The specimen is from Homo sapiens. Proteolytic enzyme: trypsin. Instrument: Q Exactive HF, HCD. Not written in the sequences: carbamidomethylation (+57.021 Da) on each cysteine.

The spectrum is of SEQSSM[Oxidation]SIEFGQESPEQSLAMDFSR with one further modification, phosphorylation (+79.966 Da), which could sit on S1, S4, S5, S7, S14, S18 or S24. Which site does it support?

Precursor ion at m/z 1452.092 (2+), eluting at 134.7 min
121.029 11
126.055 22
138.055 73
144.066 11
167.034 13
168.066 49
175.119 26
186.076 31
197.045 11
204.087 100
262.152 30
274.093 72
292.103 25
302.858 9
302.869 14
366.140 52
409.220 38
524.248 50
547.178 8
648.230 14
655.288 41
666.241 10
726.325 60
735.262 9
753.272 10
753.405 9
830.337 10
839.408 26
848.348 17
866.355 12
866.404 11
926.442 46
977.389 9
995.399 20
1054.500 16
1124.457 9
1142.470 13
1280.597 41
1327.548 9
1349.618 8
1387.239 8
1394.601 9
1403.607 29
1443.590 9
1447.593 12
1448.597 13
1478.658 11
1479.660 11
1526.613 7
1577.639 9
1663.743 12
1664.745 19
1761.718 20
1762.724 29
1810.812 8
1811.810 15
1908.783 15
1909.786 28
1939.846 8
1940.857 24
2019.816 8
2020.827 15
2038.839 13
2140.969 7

When tested against y8 at 926.442, y9 at 1054.500 and y11 at 1280.597, the placement at S14 holds and the placement at S18 does not. The signal assigned to b9 at 995.399, y15 at 1761.718 and y16 at 1908.783 is compatible with S14 and not with S7. Ion(s) b9 at 995.399, y15 at 1761.718 and y16 at 1908.783: match for S14, no match for S5. Site assignment: S14 (SEQSSM[Oxidation]SIEFGQES[Phospho]PEQSLAMDFSR).

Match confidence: confident
Annotation: 175.12 (y1) | 262.15 (y2) | 409.22 (y3) | 524.25 (y4) | 648.23 (b6-18) | 655.29 (y5) | 666.24 (b6) | 726.33 (y6) | 735.26 (b7-18) | 753.27 (b7) | 839.41 (y7) | 848.35 (b8-18) | 866.36 (b8) | 926.44 (y8) | 977.39 (b9-18) | 995.40 (b9) | 1054.50 (y9) | 1124.46 (b10-18) | 1142.47 (b10) | 1280.60 (y11) | 1327.55 (b12) | 1349.62 (y12-98) | 1443.59 (p-17^2) | 1447.59 (y12) | 1448.60 (y12 M+1) | 1478.66 (y13-98) | 1479.66 (y13-98 M+1) | 1663.74 (y15-98) | 1664.75 (y15-98 M+1) | 1761.72 (y15) | 1762.72 (y15 M+1) | 1810.81 (y16-98) | 1811.81 (y16-98 M+1) | 1908.78 (y16) | 1909.79 (y16 M+1) | 1939.85 (y17-98) | 2019.82 (y17-18) | 2020.83 (y17-18 M+1)